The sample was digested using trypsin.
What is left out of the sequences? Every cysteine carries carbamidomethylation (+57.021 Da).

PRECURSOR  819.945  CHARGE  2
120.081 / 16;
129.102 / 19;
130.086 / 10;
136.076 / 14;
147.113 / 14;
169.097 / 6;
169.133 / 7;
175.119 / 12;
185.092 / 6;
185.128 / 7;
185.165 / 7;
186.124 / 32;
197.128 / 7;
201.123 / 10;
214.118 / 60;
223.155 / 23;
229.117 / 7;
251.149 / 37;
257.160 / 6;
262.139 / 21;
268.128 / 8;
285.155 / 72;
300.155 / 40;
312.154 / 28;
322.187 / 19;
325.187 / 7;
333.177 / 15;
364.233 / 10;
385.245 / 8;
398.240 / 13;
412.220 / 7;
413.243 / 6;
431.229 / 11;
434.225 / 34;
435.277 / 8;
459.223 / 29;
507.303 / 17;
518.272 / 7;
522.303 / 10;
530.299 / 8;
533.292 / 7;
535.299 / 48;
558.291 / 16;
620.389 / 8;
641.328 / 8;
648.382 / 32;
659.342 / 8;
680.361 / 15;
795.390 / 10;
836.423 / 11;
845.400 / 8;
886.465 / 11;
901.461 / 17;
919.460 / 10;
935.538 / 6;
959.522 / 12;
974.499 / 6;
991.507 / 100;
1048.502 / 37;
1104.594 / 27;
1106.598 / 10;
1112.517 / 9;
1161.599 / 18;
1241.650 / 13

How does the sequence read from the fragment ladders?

The precursor appears at m/z 819.945 with charge 2+; its neutral mass is 1637.875 Da.

Series: y; read from: C-terminus; start: water plus a proton (19.018):
y1 147.113: +128.095 = K
y2 262.139: +115.026 = D
y3 333.177: +71.038 = A
y4 434.225: +101.048 = T
y5 533.292: +99.067 = V
y6 680.361: +147.069 = F
y7 795.390: +115.029 = D
y9 991.507: +196.117 = a gap that may be P + V (this step gives no order)
y10 1104.594: +113.087 = L/I
y11 1241.650: +137.056 = H
MH+ - last y ion: 397.23 = a gap that this step does not resolve

Here is the b series, read from the N-terminus and starting from a proton (1.007):
b2 214.118: +213.111 = a gap that may be G + R, or N + V (this step gives no order)
b3 285.155: +71.037 = A
b4 398.240: +113.085 = L/I
b5 535.299: +137.059 = H
b6 648.382: +113.083 = L/I
b? 959.522: +311.140 = a gap that this step does not resolve
b? 1106.598: +147.076 = F

Combined: [213.111]ALHL[196.117]DFVTADK. These steps give only the mass of each gap. L = Leu or Ile.

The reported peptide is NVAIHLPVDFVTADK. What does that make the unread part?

NV weighs 213.111, for the gap of 213.111.
PV weighs 196.121, for the gap of 196.117.
Peptide mass: 1637.878 Da (calculated).

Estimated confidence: confident, 99%
Peaks accounted for:
immonium F	120.081
y1-18	129.102
y1-17	130.086
y1	147.113
internal PV-28	169.133
internal AI	185.128
a2	186.124
internal PV	197.128
internal VT	201.123
b2	214.118
internal IH-28	223.155
internal IH	251.149
a3	257.160
y2	262.139
b3-17	268.128
b3	285.155
internal PVD	312.154
internal AIH	322.187
y3	333.177
internal IHL	364.233
b4	398.240
y4	434.225
internal PVDF	459.223
a5	507.303
b5-17	518.272
y5	533.292
b5	535.299
internal PVDFV	558.291
a6	620.389
b6	648.382
internal PVDFVT	659.342
y6	680.361
y7	795.390
b9	959.522
y9	991.507
y10	1104.594
b10	1106.598
y11	1241.650